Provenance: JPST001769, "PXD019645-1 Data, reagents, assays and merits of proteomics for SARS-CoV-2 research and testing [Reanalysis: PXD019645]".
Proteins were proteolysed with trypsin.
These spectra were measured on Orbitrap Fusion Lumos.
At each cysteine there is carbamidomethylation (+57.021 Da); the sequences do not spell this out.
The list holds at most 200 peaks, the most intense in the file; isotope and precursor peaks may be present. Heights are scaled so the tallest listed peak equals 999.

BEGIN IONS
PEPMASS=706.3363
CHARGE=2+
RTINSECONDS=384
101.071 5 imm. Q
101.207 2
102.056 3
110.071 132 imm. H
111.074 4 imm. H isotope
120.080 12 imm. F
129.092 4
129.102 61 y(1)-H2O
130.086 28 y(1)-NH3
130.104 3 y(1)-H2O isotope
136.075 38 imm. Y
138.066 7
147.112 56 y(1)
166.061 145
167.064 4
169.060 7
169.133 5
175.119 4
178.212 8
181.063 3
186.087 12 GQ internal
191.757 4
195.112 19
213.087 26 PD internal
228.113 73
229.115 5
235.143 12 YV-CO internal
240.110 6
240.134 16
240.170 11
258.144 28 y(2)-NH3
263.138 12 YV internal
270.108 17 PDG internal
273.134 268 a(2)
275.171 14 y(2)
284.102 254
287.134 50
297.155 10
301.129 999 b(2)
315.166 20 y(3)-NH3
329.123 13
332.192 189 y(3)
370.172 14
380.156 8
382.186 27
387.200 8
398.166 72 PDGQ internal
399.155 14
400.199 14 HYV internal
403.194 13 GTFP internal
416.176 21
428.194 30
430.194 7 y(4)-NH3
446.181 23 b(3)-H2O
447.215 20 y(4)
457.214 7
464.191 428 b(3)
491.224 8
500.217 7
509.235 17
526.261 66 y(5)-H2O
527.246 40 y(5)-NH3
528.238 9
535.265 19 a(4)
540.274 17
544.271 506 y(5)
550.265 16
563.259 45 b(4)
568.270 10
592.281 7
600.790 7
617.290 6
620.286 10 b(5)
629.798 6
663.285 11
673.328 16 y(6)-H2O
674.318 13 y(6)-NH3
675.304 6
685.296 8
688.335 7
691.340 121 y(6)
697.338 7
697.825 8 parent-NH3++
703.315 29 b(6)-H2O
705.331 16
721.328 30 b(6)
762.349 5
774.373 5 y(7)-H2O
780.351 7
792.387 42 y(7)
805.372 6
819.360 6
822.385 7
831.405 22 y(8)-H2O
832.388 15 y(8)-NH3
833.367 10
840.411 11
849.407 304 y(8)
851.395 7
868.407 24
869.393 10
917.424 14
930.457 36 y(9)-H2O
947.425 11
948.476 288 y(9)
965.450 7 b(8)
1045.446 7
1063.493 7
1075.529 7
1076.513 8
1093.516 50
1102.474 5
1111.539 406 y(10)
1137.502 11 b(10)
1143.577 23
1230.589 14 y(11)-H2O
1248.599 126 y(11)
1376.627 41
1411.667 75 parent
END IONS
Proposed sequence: YHYVGTFPDGQK
Estimated probability: 99%
Next best: none
PTMs: none | Backbone bonds with an ion: 11 of 11 | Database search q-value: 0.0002 | Observed mass: 1410.658 Da